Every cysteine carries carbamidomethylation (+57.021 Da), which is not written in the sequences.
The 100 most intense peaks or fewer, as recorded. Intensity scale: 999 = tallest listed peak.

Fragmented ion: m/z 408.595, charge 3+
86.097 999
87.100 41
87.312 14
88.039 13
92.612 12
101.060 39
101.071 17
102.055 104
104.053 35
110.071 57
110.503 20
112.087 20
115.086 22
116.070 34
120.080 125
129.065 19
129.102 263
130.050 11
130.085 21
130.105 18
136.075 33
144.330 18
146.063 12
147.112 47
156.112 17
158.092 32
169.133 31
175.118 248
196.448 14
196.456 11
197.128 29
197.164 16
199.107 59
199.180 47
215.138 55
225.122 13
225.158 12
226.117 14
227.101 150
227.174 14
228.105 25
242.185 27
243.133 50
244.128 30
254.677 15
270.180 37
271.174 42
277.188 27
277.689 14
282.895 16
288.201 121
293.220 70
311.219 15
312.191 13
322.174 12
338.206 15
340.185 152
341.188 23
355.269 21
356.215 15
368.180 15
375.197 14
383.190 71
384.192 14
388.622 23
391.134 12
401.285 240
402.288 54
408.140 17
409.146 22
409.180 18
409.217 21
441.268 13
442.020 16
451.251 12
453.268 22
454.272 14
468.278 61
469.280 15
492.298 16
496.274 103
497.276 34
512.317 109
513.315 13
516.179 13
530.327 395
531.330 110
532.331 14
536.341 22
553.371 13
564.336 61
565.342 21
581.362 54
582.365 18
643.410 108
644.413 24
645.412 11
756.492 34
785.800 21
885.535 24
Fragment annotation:
m/z 86.097: imm(L/I)
m/z 530.327: y4
m/z 175.118: y1
m/z 401.285: y3
m/z 340.185: internal PEL
m/z 227.101: internal PE
m/z 288.201: y2
m/z 531.330: y4 isotope
m/z 512.317: y4-H2O
m/z 643.410: y5
m/z 102.055: imm(E)
m/z 468.278: b4
m/z 564.336: b5-NH3
m/z 199.107: internal PE-CO
m/z 215.138: internal EL-CO
m/z 402.288: y3 isotope
m/z 581.362: b5
m/z 243.133: internal EL
m/z 199.180: internal LL-CO
m/z 271.174: y2-NH3
m/z 87.100: imm(L/I) isotope
m/z 756.492: y6
m/z 158.092: y1-NH3
m/z 242.185: b2
m/z 228.105: internal PE isotope
m/z 644.413: y5 isotope
m/z 885.535: y7
m/z 341.188: internal PEL isotope
m/z 453.268: internal PELL
m/z 565.342: b5-NH3 isotope
m/z 112.087: imm(R-NH3)
m/z 582.365: b5 isotope
m/z 338.206: internal ELL-H2O
m/z 356.215: internal ELL
m/z 469.280: b4 isotope
m/z 532.331: y4 2nd isotope
m/z 227.174: internal LL
m/z 454.272: internal PELL isotope
m/z 553.371: a5
m/z 225.122: internal EL-H2O
m/z 513.315: y4-H2O isotope
m/z 451.251: b4-NH3
m/z 322.174: internal PEL-H2O
m/z 225.158: b2-NH3
m/z 645.412: y5 2nd isotope
Plausible peptides:
  LKPELLELIR	0.98
Modifications: none
Formula: C57H102N14O15
Calculated monoisotopic mass: 1222.7649 Da
Explained intensity: 69%
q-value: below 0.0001
Protein match: Engulfment and cell motility 3 (ELMO3, A0A671UVL0)
Residues: 525-534
Protein's organism: Sparus aurata
Order not fixed by the main ion series: L1-K2

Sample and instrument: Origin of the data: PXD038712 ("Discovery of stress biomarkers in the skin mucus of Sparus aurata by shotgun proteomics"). The sample was taken from Sparus aurata. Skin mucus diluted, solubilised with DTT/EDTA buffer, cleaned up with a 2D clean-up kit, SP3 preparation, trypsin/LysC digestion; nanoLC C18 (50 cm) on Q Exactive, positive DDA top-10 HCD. Experimental condition: material: skin mucus; treatment: hypoxia. Enzyme used for proteolysis: trypsin. Acquisition was done on Q Exactive.